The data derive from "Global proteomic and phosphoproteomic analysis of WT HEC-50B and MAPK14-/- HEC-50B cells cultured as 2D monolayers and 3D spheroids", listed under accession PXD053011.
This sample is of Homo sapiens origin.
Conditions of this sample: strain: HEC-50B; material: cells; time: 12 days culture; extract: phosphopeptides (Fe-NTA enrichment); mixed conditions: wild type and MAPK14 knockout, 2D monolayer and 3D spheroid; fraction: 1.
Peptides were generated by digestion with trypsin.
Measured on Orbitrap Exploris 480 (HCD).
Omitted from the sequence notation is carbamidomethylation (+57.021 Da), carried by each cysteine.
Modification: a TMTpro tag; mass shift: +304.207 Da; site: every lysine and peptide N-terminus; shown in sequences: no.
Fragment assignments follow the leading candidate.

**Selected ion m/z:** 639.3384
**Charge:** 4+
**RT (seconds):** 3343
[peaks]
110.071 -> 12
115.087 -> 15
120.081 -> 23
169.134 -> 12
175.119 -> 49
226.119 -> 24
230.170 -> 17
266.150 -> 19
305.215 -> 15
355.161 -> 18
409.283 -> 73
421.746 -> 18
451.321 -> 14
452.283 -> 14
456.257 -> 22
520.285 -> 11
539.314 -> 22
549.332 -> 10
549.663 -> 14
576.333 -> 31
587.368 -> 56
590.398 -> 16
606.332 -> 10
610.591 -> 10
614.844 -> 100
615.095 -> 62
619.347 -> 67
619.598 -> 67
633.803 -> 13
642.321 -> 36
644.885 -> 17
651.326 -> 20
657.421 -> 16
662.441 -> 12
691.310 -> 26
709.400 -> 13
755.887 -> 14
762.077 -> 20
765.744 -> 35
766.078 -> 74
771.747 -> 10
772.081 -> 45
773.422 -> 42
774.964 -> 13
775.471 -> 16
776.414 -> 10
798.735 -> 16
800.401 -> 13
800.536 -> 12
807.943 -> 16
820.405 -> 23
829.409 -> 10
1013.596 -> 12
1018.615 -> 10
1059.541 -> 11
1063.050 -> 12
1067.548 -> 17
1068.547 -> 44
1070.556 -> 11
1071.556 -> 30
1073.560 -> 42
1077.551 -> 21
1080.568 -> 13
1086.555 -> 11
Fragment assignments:
mz,ion
614.844,p-H3PO4⁴⁺
409.283,y4²⁺
615.095,p-H3PO4⁴⁺ iso1
587.368,y7²⁺
175.119,y1
642.321,b8-H3PO4²⁺
691.310,b8²⁺
820.405,b11-H3PO4²⁺
120.081,immonium F
456.257,b5-H3PO4²⁺
539.314,b2
421.746,b4²⁺
644.885,y8²⁺
807.943,y11-H3PO4²⁺
590.398,y2-NH3
305.215,tag ion
755.887,b10-H3PO4²⁺
452.283,b1
709.400,y9²⁺
800.536,y4-NH3
520.285,b6-H3PO4²⁺
Possible sequences:
* FSFRS(ph)QEDLNEPIKR | 0.99
Molecular formula: C98[13C]14H179N26[15N]4O35P
Monoisotopic mass: 2553.3238 Da
Mass error: +0.3 ppm
Bond coverage: 8 of 14
Source protein: CLIP-associating protein 1 (CLASP1, Q7Z460)
Position in protein: 1192-1206
Protein's organism: Homo sapiens
Precursor neutral mass: 2553.324 Da
Order not shown by the fragments: F3-R4, S5-Q6, L9-E11, P12-K14